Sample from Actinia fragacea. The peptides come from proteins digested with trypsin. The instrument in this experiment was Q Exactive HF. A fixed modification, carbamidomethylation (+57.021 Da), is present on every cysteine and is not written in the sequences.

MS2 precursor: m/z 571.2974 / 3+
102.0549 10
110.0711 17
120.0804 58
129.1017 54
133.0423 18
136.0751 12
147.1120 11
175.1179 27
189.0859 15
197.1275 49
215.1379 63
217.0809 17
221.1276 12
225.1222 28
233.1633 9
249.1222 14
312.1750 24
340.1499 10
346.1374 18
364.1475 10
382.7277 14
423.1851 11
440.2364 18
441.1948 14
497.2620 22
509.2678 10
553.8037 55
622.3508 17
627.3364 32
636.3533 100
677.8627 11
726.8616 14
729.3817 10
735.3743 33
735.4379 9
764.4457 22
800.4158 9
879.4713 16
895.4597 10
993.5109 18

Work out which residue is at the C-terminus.
Residue: arginine (R).

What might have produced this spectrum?
ELDTFLNDKPVQHR (confident, 99%)

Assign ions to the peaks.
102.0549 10 a1
110.0711 17 immonium H
120.0804 58 immonium F
129.1017 54 unknown
133.0423 18 unknown
136.0751 12 unknown
147.1120 11 unknown
175.1179 27 y1
189.0859 15 internal DT-CO
197.1275 49 internal PV
215.1379 63 a2
217.0809 17 internal DT
221.1276 12 internal TF-CO
225.1222 28 b2-H2O
233.1633 9 unknown
249.1222 14 internal TF
312.1750 24 y2
340.1499 10 b3-H2O
346.1374 18 internal DTF-H2O
364.1475 10 internal DTF
382.7277 14 y6 2+
423.1851 11 unknown
440.2364 18 y3
441.1948 14 b4-H2O
497.2620 22 y8 2+
509.2678 10 unknown
553.8037 55 y9 2+
622.3508 17 unknown
627.3364 32 y10 2+
636.3533 100 y5
677.8627 11 y11 2+
726.8616 14 y12-NH3 2+
729.3817 10 unknown
735.3743 33 y12 2+
735.4379 9 unknown
764.4457 22 y6
800.4158 9 unknown
879.4713 16 y7
895.4597 10 unknown
993.5109 18 y8